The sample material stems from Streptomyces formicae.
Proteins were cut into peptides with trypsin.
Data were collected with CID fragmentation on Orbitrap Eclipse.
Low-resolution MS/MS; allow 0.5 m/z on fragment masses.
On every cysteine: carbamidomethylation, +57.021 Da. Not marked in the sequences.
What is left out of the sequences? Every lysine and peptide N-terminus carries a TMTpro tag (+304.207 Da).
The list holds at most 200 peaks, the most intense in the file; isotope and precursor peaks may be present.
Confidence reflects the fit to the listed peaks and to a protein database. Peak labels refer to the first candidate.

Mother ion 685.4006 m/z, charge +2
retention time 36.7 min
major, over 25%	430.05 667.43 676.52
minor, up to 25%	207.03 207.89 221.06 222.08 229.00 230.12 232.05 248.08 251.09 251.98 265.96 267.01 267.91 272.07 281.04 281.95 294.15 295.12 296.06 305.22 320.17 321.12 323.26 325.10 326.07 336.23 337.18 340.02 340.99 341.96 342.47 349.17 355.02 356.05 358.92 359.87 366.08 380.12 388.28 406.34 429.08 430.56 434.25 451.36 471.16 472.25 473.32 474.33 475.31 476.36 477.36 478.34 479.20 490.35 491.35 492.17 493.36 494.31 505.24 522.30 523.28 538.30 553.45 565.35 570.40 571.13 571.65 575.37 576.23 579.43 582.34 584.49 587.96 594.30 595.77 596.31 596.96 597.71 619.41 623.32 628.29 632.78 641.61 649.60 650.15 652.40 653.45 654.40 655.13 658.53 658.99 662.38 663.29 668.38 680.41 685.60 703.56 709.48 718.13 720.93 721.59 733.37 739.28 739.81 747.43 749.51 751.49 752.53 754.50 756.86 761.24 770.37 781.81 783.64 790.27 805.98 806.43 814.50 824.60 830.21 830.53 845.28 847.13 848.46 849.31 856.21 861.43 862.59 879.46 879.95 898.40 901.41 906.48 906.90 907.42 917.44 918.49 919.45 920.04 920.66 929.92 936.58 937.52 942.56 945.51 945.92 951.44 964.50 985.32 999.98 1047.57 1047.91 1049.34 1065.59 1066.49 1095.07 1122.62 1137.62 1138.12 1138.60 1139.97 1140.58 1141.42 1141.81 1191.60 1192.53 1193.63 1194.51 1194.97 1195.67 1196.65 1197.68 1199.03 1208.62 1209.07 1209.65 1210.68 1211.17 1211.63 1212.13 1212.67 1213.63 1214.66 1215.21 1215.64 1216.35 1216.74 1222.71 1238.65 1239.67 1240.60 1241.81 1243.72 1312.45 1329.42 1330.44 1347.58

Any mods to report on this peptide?
No modification to report.

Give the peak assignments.
340.99 -> y4++, 451.36 -> y1, 473.32 -> b2-H2O, 491.35 -> b2, 522.30 -> y2, 619.41 -> b3, 623.32 -> y3, 676.52 -> parent-H2O++, 680.41 -> y4, 747.43 -> b5, 751.49 -> y5, 752.53 -> y5 M+1, 848.46 -> b6, 849.31 -> b6 M+1, 936.58 -> y7, 937.52 -> y7 M+1

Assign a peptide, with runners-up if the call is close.
  EGQAGTAK (0.99)

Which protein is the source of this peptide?
Protein translocase subunit SecY (secY, A0A291QEF6), residues 105 to 112.